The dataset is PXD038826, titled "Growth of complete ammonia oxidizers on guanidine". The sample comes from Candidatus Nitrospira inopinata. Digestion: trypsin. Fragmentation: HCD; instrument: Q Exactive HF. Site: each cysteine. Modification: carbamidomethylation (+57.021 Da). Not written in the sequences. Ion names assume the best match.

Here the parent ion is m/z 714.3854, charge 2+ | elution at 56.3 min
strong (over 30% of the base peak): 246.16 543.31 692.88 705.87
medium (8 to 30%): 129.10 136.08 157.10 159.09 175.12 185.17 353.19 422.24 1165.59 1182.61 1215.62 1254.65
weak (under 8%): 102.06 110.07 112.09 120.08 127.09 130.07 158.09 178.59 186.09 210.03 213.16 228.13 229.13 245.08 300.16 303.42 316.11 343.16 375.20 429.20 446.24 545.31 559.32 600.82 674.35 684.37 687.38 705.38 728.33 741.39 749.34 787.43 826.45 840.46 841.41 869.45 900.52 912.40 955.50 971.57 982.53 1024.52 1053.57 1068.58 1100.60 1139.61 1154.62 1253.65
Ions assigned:
* 175.12 = y1
* 246.16 = y2
* 375.20 = y3
* 446.24 = y4
* 559.32 = y5
* 687.38 = y6
* 422.24 = y7 2+
* 543.31 = y9 2+
* 600.82 = y10 2+
* 157.10 = b1
* 228.13 = b2
* 343.16 = b3
* 741.39 = b6
* 869.45 = b7
* 982.53 = b8
* 1053.57 = b9
* 1182.61 = b10
* 1253.65 = b11
* 158.09 = y1-NH3
* 229.13 = y2-NH3
* 826.45 = y7-NH3
* 955.50 = y8-NH3
* 1068.58 = y9-NH3
* 1254.65 = y11-NH3
* 1165.59 = b10-NH3
* 129.10 = a1
* 1154.62 = a10
* 705.38 = prec-H2O 2+
* 705.87 = prec-NH3 2+
* 300.16 = ADL internal
* 429.20 = ADLE internal
* 102.06 = E immonium
* 112.09 = R-NH3 immonium
Proposed peptide: [Carbamyl]-IADLERQLAEAR (highly likely)
Calculated mass: 1426.7528 Da
Error: +2.4 ppm
Bond coverage: 10 of 11
Protein match: Putative Outer membrane protein, OmpA/MotB family (NITINOP_3176, A0A0S4L0I5)